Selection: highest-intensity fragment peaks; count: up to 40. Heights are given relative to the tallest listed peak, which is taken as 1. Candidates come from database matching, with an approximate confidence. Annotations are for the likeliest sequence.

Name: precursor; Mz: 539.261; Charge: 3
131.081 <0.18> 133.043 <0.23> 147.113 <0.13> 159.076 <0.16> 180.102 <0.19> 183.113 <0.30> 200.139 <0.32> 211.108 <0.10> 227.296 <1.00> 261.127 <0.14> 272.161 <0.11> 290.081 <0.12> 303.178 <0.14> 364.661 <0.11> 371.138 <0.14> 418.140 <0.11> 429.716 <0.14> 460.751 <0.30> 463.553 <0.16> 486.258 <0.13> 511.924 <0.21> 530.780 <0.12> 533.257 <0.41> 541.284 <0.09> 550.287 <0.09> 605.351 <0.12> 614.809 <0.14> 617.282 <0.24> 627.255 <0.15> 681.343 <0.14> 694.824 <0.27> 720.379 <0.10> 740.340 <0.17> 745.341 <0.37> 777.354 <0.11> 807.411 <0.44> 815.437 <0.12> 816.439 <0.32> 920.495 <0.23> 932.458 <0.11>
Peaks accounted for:
617.282 y5
745.341 y6
429.716 y7(2+)
486.258 y8(2+)
550.287 y9(2+)
614.809 y10(2+)
694.824 y11(2+)
463.553 y11(3+)
681.343 y6-64
364.661 y6-17(2+)
541.284 y9-18(2+)
211.108 b2-17
371.138 b3-17
627.255 b5-18
740.340 b6-18
200.139 a2
533.257 parent-18(3+)
418.140 int C[+57.0215]EQ
133.043 immonium C(cam)
Interpretation: QVC[+57.0215]EQLIQSHM[+15.9949]AR, probability 0.99
Molecular formula: C65H110N22O22S2
Bond coverage: 7 of 12
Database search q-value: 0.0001
From protein: Collagen alpha-1(XIV) chain (COL14A1, Q05707)
Location: 1622-1634
Precursor neutral mass: 1614.761 Da

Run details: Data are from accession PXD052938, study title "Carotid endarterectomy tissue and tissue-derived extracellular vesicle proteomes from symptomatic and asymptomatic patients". Sample from Homo sapiens. Protease: trypsin. Fragmentation was carried out by HCD, with Orbitrap Exploris 480 as the instrument.